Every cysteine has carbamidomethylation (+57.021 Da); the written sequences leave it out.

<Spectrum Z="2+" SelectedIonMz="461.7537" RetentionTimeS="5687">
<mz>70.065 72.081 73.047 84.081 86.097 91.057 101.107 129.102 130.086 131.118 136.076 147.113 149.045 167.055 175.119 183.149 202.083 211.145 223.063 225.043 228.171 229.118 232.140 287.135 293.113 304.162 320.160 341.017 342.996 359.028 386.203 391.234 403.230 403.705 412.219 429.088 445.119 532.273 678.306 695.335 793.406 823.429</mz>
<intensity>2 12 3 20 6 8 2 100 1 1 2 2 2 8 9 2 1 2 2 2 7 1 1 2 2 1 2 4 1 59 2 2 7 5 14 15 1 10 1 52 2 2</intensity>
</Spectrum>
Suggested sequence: VKYEVER (99%)
Modifications: none | Theoretical neutral mass: 921.4920 Da | Bonds covered: 6 of 6 | Stretches of unproven order: none
Peak assignments: {"immonium V": 72.081, "immonium K-NH3": 84.081, "immonium K": 101.107, "immonium Y": 136.076, "y1": 175.119, "b2-NH3": 211.145, "b2": 228.171, "y2-NH3": 287.135, "y2": 304.162, "y3-NH3": 386.203, "b3": 391.234, "y3": 403.230, "y6-NH3^2": 403.705, "y6^2": 412.219, "y4": 532.273, "y5-NH3": 678.306, "y5": 695.335, "y6": 823.429}

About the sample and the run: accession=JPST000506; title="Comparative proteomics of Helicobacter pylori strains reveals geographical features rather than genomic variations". For digestion, trypsin was used.